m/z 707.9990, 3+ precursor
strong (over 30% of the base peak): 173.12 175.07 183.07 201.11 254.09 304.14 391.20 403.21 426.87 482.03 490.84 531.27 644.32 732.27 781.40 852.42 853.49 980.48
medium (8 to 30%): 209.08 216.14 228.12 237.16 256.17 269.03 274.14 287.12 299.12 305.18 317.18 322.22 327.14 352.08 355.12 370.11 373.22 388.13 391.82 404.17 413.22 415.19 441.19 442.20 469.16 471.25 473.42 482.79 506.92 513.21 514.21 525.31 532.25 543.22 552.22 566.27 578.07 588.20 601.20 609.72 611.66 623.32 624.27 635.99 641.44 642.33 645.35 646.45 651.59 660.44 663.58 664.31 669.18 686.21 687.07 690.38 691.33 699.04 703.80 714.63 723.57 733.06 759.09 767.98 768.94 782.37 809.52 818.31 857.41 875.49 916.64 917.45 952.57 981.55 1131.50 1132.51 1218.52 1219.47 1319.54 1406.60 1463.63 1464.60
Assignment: VTATNTAGSTSC(triox)QAHLQVER (fairly confident)
Modifications: trioxidation on C12 | Chemical formula: C83H140N28O35S | Mass error: -0.2 ppm | Intensity explained: 68% | Cleavages seen: 17 of 19 | Protein match: Titin (TTN, Q8WZ42) | Protein's organism: Homo sapiens | Neutral mass: 2120.975 Da | Stretches of unproven order: V1-T2, A3-T4
Assigned peaks: 173.12 a2, 175.07 y1, 183.07 b2-H2O, 201.11 b2, 254.09 b3-H2O, 287.12 y2-NH3, 304.14 y2, 373.22 b4, 391.20 y6++, 403.21 y3, 404.17 y3 13C, 426.87 y7++, 490.84 y8++, 513.21 y4-H2O, 514.21 y4-NH3, 531.27 y4, 532.25 y4 13C, 566.27 y9++, 588.20 b6, 609.72 y10++, 635.99 b13++, 642.33 b7-NH3, 644.32 y5, 645.35 y5 13C, 660.44 y11++, 703.80 y12++, 732.27 y13++, 767.98 y14++, 781.40 y6, 782.37 y6 13C, 818.31 y15++, 852.42 y7, 853.49 y7 13C, 875.49 y16++, 980.48 y8, 981.55 y8 13C, 1131.50 y9, 1132.51 y9 13C, 1218.52 y10, 1219.47 y10 13C, 1319.54 y11, 1406.60 y12, 1463.63 y13, 1464.60 y13 13C

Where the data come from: Organism(s): Homo sapiens. Label-free proteomic profiling of healthy human skeletal muscle biopsies from two groups, to describe molecular differences in muscle under physiological conditions. The proteomes of the two groups were compared as part of a combined morphological, transcriptomic and proteomic study. Sample details: material: skeletal muscle biopsy; clinical group: healthy (no neuromuscular disorder); extract: whole tissue protein lysate, tryptic digest. Protease for the digest: trypsin. Instrument: Orbitrap Fusion Lumos (fragmentation by HCD). Fragments were measured at unit resolution, so match them within 0.5 m/z.